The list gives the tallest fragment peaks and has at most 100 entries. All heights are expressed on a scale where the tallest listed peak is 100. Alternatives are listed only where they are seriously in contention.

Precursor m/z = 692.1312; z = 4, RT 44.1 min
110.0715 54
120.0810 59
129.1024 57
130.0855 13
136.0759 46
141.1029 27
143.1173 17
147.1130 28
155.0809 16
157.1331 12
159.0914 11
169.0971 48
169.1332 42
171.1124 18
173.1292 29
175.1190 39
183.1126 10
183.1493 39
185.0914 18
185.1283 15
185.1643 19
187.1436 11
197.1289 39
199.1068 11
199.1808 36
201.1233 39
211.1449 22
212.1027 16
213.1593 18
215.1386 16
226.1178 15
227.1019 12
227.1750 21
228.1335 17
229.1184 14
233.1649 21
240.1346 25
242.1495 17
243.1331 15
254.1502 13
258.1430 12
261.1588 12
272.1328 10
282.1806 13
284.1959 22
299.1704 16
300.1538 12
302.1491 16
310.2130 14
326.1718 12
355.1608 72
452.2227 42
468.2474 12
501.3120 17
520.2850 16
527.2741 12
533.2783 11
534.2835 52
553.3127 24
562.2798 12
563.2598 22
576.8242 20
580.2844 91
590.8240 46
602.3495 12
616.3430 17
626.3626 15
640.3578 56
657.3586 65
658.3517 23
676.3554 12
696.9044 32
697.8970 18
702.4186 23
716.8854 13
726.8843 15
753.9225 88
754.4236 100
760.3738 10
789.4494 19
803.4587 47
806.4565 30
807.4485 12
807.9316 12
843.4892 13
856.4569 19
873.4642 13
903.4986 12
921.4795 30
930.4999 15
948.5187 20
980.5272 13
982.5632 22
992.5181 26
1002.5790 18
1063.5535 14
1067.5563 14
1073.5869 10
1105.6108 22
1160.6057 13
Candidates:
  ILGVHC(cam)LHHIVLNVPAADLLQYNR, 0.99
Modified residues: carbamidomethylation on C6
Chemical formula: C125H201N37O32S
Precursor mass error: -0.1 ppm
Intensity explained: 44%
Fragment ions: 110.07 immonium H; 136.08 immonium Y; 175.12 y1+; 199.18 a2+; 227.18 b2+; 240.13 internal-PAA; 272.13 y2-NH3+; 284.20 b3+; 300.15 internal-ADL; 355.16 internal-PAAD; 452.22 y3+; 468.25 internal-PAADL; 534.28 b9++; 563.26 y4-NH3+; 580.28 y4+; 590.82 b10++; 640.36 b11++; 696.90 b12++; 753.92 b13++; 754.42 b13++ M+1; 803.46 b14++; 806.46 y6+; 921.48 y7+; 930.50 b8+; 980.53 b18++; 992.52 y8+; 1063.55 y9+; 1067.56 b9+; 1160.61 y10+

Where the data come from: Sample conditions: run type: standard. Frag. method: HCD. These are synthetic peptides, not a digest.